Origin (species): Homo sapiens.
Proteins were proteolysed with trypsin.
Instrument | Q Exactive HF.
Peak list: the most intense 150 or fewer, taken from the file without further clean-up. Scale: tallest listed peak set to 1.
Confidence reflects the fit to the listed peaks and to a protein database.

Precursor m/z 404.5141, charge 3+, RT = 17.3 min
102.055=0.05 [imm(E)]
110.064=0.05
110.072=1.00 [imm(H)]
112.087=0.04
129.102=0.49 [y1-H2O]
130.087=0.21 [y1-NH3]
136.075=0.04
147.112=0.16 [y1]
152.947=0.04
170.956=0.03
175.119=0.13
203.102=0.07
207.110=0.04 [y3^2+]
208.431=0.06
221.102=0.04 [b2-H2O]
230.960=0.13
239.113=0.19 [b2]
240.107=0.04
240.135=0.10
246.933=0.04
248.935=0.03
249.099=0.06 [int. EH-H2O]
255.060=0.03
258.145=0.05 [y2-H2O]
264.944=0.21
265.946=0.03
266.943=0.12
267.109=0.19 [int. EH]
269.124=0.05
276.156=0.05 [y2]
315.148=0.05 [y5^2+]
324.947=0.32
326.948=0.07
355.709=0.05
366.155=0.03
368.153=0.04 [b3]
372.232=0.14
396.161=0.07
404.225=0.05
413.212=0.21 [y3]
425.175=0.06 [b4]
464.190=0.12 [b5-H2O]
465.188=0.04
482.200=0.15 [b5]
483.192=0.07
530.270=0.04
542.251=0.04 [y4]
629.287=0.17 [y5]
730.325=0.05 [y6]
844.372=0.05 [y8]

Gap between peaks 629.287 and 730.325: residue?
For a gap of 101.038, the match is threonine (T), with residue mass 101.048.

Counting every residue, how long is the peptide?
Number of residues: 11.

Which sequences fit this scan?
#1 HTEGGTSEHEK [0.99]